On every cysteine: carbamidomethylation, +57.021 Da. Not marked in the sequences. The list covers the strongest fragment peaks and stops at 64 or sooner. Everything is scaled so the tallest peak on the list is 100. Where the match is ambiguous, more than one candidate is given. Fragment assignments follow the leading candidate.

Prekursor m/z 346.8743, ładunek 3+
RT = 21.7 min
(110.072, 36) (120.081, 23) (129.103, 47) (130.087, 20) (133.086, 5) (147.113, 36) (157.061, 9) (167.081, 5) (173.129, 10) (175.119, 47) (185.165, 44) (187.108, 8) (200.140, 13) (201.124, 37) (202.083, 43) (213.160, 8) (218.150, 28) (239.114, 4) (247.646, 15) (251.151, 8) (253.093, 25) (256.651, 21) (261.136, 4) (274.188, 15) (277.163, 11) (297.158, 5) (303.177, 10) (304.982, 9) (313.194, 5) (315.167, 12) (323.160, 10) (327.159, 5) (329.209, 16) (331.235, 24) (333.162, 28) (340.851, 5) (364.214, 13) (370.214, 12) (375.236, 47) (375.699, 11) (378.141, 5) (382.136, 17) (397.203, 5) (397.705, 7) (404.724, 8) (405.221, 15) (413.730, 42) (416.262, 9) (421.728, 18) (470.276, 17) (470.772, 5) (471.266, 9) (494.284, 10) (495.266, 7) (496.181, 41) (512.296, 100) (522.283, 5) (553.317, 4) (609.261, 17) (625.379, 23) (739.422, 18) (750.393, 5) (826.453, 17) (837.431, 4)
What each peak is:
175.119	y1
274.188	y2
375.236	y3
512.296	y4
256.651	y4(2+)
625.379	y5
313.194	y5(2+)
739.422	y6
370.214	y6(2+)
826.453	y7
413.730	y7(2+)
470.276	y8(2+)
213.160	b2
494.284	y4-H2O
495.266	y4-NH3
247.646	y4-H2O(2+)
404.724	y7-H2O(2+)
405.221	y7-NH3(2+)
185.165	a2
173.129	LS-CO internal
201.124	LS internal
202.083	SN internal
239.114	HT internal
251.151	IH internal
297.158	LSN-H2O internal
315.167	LSN internal
110.072	immonium H
Interpretation: VLSNIHTVR
Confidence: 0.99
Modified residues: none | Calculated monoisotopic mass: 1037.5982 Da | Matched intensity: 55% | Cleavages seen: 8 of 8

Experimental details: Species: Homo sapiens. Proteins were subjected to digestion with trypsin. For these spectra the fragmentation method was HCD.